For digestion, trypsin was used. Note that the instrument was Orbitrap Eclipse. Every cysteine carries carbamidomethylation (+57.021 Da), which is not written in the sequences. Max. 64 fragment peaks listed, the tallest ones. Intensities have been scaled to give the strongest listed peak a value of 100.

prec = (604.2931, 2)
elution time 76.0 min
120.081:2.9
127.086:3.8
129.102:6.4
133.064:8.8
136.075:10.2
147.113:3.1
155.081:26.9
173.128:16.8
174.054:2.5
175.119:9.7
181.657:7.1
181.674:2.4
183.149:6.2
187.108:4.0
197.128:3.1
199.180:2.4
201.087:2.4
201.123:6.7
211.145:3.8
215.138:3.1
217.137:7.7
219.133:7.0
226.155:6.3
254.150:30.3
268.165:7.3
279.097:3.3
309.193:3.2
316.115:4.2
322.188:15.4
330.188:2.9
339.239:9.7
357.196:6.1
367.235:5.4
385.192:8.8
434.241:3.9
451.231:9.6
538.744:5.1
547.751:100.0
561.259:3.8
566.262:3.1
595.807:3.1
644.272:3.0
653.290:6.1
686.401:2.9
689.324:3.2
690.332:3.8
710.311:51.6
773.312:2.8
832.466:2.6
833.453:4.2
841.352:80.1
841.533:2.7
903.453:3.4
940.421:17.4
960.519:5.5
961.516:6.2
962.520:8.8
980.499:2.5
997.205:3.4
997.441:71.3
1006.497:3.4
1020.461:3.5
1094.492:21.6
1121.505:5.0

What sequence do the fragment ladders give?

For the precursor at m/z 604.2931 in charge state 2+, the neutral mass is 1206.572 Da.

In the y series, reading runs from the C-terminus and begins at water plus a proton (19.018):
y1 175.119: +156.101 = R
y2 322.188: +147.069 = F
y3 451.231: +129.043 = E
y4 566.262: +115.031 = D
y5 653.290: +87.028 = S
y6 710.311: +57.021 = G
y7 841.352: +131.041 = M
y8 940.421: +99.069 = V
y9 997.441: +57.020 = G
y10 1094.492: +97.051 = P
Gap from the last y ion to MH+: 113.09 = L/I

From a start of one proton (1.007), the b ions read from the N-terminal end:
b2 211.145: +210.138 = a gap that fits L/I + P (order open)
b3 268.165: +57.020 = G
b4 367.235: +99.070 = V

The peptide IPGVMGSDEFR is the match, with a theoretical mass of 1206.570 Da. Caveat: nothing in these steps tells L from I.

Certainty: confident, 99%
Peak annotations: y1 (175.119), y2 (322.188), y3 (451.231), y4 (566.262), y5 (653.290), y6 (710.311), y7 (841.352), y8 (940.421), y9 (997.441), y10 (1094.492), y10^2 (547.751), b2 (211.145), b3 (268.165), b4 (367.235), y10-H2O^2 (538.744), a2 (183.149), a4 (339.239), internal-PG-CO (127.086), internal-PG (155.081), internal-PGV (254.150), internal-PGVM (385.192), immonium F (120.081)